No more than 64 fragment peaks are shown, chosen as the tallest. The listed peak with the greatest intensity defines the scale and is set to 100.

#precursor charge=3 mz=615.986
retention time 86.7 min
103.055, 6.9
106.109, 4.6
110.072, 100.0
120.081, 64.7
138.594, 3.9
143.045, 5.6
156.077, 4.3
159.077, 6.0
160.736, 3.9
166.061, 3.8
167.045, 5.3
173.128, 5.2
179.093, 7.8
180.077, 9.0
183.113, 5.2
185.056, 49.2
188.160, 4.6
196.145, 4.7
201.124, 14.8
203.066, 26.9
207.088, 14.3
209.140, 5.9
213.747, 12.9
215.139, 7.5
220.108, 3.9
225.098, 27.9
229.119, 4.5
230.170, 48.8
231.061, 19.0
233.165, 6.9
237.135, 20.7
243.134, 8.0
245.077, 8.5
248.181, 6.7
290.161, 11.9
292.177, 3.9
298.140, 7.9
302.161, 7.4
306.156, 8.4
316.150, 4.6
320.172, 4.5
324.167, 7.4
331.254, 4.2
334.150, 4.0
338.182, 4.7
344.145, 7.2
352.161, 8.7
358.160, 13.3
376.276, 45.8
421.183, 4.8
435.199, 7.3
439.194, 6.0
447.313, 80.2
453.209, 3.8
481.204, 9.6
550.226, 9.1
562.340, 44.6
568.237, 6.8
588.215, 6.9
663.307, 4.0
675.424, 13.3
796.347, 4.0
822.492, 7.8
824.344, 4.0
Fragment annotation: 376.276 = y1 +K(+229.16) | 447.313 = y2 +A | 562.340 = y3 +D | 675.424 = y4 +L | 822.492 = y5 +F | 231.061 = b2 +DD | 344.145 = b3 +I | 588.215 = b5 +ED | 824.344 = b7 +VH | 203.066 = a2 | 316.150 = a3 | 796.347 = a7 | 173.128 = internal-SL-CO | 183.113 = internal-SL-H2O | 201.124 = internal-SL | 207.088 = internal-HS-H2O | 209.140 = internal-VH-CO | 215.139 = internal-IE-CO | 225.098 = internal-HS | 229.119 = internal-DI | 237.135 = internal-VH | 243.134 = internal-IE | 245.077 = internal-ED | 306.156 = internal-VHS-H2O | 320.172 = internal-HSL-H2O | 324.167 = internal-VHS | 338.182 = internal-HSL | 352.161 = internal-DVH | 358.160 = internal-DIE | 439.194 = internal-DVHS | 481.204 = internal-EDVH | 110.072 = immonium H | 120.081 = immonium F | 230.170 = whole tag
Leading candidate: DDIEDVHSLFLDAK(+229.16)
P(correct): 99%
Mods: a TMT 6/10/11-plex tag on K14
Elemental formula: C79[13C]4H129N18[15N]O28
Explained intensity: 75%
Bond coverage: 9 of 13
Protein: RuvB-like helicase 1 (pont, Q9VH07)
Residues: 428-441
Taxon: Drosophila melanogaster
Measured neutral mass: 1844.936 Da

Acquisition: The sample originates from Drosophila melanogaster. The sample: material: whole embryos; time: 3-5 h after egg laying (post-MZT); extract: iPOND streptavidin pull-down of EdU-labelled nascent chromatin; multiplexed conditions: EdU pulse and thymidine chase replicates. Proteins were proteolysed with trypsin. Ion dissociation was performed by HCD.